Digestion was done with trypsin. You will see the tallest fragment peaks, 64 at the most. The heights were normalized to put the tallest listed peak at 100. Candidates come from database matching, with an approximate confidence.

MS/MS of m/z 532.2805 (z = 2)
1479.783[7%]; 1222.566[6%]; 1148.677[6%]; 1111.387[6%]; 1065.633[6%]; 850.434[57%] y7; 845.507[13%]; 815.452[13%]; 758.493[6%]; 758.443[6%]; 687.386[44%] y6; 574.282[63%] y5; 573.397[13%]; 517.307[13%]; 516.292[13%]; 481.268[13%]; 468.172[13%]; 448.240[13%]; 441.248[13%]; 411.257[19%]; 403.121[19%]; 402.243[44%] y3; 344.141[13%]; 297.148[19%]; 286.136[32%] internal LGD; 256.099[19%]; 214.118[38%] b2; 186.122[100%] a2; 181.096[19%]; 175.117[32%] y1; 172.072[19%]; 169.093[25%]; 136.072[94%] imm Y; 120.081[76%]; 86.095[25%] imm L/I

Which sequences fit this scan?
NVYLGDINR
Reliability: very high, 99%